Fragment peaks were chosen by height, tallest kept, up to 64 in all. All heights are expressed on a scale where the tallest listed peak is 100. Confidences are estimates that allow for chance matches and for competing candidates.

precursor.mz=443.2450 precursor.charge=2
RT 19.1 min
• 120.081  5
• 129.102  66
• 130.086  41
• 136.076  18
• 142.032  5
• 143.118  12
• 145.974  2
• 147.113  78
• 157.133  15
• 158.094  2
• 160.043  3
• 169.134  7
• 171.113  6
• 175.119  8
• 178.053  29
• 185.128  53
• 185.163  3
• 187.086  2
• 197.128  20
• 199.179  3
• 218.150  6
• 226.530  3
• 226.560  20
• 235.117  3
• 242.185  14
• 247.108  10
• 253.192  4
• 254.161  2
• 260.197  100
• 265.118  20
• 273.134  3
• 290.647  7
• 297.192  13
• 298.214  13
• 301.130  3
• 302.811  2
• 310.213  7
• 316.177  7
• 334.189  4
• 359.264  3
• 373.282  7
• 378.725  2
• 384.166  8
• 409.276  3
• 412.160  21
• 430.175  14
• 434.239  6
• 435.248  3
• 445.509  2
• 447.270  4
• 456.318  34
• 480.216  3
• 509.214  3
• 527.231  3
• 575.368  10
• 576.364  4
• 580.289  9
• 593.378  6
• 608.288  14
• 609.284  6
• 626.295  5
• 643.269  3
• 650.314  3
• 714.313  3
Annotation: 147.11 y1 +K | 260.20 y2 +I | 359.26 y3 +V | 456.32 y4 +P | 593.38 y5 +H | 297.19 y5²⁺ | 378.73 y6²⁺ +Y | 430.18 b3 +EYH | 527.23 b4 +P | 626.30 b5 +V | 129.10 y1-H2O | 130.09 y1-NH3 | 242.19 y2-H2O | 412.16 b3-H2O | 509.21 b4-H2O | 608.29 b5-H2O | 265.12 a2 | 434.24 prec-H2O²⁺ | 169.13 PV-CO internal | 197.13 PV internal | 235.12 HP internal | 273.13 YH-CO internal | 301.13 YH internal | 310.21 PVI internal | 334.19 HPV internal | 447.27 HPVI internal | 136.08 imm Y
Rank 1: EYHPVIK, probability 99%
PTMs: none
Molecular formula: C42H64N10O11
Theoretical neutral mass: 884.4756 Da
Protein: Diacylglycerol kinase (CBS1_03125, A0ABX5QQU3)
Position in protein: 89-95
Precursor neutral mass: 884.475 Da
Residues whose order the peaks leave open: none

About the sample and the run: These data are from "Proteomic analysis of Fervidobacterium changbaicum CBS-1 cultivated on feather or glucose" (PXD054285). Sample origin: Fervidobacterium changbaicum. Comparative shotgun proteomics of the thermophilic bacterium Fervidobacterium changbaicum CBS-1 grown anaerobically on chicken feather or glucose as sole carbon source. Cellular proteome and exoproteome were analysed to find enzymes involved in feather keratin degradation. Experimental condition: strain: CBS-1; genome: CP026721. Enzyme used for proteolysis: trypsin. Instrument: Orbitrap Exploris 480.